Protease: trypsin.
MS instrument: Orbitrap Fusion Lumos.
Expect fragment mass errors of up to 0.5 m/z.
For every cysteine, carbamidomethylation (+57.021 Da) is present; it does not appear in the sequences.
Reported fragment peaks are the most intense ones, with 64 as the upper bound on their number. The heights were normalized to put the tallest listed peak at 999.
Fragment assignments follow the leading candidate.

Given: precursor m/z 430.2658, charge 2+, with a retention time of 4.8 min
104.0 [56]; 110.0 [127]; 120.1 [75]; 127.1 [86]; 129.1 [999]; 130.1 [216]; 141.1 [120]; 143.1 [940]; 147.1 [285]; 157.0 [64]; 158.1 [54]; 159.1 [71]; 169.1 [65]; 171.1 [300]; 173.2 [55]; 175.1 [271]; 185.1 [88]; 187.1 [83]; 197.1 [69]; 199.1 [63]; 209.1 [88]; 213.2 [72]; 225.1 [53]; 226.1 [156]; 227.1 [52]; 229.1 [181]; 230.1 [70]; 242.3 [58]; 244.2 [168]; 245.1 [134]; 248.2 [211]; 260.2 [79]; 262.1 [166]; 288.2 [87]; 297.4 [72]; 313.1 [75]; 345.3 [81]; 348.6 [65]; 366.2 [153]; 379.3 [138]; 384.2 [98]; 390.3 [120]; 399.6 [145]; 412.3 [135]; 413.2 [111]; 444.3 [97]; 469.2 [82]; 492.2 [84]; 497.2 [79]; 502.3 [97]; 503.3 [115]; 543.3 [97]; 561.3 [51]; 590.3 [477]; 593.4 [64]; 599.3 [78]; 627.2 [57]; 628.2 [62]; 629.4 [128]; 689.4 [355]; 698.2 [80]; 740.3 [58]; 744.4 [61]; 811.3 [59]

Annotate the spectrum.
y1-H2O	129.1
a2	143.1
y1	147.1
b2	171.1
a3	242.3
y2-H2O	244.2
y2	262.1
y6²⁺	345.3
y3	390.3
y4	503.3
y5	590.3
y6	689.4

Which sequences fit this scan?
GLVSIKDK, near certain, 99%

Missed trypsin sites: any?
Missed sites: 1, after K6.

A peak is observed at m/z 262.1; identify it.
The signal at m/z 262.1 is annotated y2: the last 2 residues (DK), charge 1+.